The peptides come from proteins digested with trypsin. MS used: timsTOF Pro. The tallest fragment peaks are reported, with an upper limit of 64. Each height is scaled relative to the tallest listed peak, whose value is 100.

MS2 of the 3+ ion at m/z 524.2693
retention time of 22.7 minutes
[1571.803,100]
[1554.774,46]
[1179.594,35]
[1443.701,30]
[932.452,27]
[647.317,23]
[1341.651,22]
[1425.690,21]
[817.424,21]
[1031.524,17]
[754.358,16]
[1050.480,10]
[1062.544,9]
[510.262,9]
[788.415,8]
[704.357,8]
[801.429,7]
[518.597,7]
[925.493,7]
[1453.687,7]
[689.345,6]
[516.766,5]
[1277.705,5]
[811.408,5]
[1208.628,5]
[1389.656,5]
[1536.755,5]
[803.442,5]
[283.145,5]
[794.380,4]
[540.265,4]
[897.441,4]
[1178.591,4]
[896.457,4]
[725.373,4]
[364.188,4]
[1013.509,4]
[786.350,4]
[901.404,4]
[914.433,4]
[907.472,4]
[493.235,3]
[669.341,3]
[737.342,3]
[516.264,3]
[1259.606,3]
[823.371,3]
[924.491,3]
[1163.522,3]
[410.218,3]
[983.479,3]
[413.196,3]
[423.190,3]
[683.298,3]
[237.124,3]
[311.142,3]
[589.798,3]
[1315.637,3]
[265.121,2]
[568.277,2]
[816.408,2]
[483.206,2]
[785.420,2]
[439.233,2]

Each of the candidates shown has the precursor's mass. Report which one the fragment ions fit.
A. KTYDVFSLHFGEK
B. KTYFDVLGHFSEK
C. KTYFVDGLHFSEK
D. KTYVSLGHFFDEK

Option C. Counting the matched b and y ions gives 4 for A, 10 for B, 12 for C and 4 for D.

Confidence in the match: very high, 99%
Labelled peaks: 510.262: y4 | 647.317: y5 | 817.424: y7 | 932.452: y8 | 1031.524: y9 | 516.264: y9^2 | 1178.591: y10 | 589.798: y10^2 | 1341.651: y11 | 811.408: b7 | 924.491: b8 | 1208.628: b10 | 493.235: y4-17 | 914.433: y8-18 | 1013.509: y9-18 | 1425.690: y12-17 | 794.380: b7-17 | 907.472: b8-17 | 518.597: parent-17^3